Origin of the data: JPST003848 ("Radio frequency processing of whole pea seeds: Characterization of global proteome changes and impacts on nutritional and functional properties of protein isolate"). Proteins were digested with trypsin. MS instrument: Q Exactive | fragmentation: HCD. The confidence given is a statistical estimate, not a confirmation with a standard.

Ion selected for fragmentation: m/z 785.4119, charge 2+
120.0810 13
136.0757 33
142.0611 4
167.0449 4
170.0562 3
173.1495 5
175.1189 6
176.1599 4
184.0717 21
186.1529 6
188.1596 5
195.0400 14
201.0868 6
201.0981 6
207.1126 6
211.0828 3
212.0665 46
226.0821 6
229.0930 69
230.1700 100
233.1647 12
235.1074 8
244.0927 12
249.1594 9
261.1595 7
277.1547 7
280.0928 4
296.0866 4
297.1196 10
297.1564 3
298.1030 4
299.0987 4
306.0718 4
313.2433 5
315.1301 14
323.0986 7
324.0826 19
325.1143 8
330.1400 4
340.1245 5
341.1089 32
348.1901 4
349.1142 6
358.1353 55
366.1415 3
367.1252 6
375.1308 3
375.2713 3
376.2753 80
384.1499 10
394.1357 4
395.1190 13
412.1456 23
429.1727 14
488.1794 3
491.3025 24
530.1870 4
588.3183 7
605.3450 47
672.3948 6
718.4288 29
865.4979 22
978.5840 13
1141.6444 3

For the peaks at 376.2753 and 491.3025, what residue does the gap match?
The spacing comes out at 115.0272. That corresponds to aspartate (D), residue mass 115.0269.

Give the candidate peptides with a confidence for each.
NNEAYLFINDK(tmt)
Conf.: confident
Could also be: -

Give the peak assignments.
120.0810: Imm-F | 136.0757: Imm-Y | 201.0868: internal-EA | 201.0981: a2 | 207.1126: internal-AY-CO | 211.0828: b2-H2O | 212.0665: b2-NH3 | 226.0821: internal-NE-H2O | 229.0930: b2 | 230.1700: intact tag | 233.1647: internal-LF-CO | 235.1074: internal-AY | 244.0927: internal-NE | 249.1594: internal-YL-CO | 261.1595: internal-LF | 277.1547: internal-YL | 297.1196: internal-NEA-H2O | 315.1301: internal-NEA | 330.1400: a3 | 340.1245: b3-H2O | 341.1089: b3-NH3 | 348.1901: internal-AYL | 358.1353: b3 | 376.2753: y1 | 412.1456: b4-NH3 | 429.1727: b4 | 491.3025: y2 | 588.3183: y3-NH3 | 605.3450: y3 | 718.4288: y4 | 865.4979: y5 | 978.5840: y6 | 1141.6444: y7

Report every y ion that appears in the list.
y1, y2, y3, y4, y5, y6 and y7.

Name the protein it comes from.
Albumin-2 (P08688, Pisum sativum), residues 16 to 26 (shared; other genes: 1).

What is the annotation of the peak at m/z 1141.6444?
Ion: y7. m/z: 1141.6444. Corresponds to the last 7 residues (YLFINDK), charge 1+.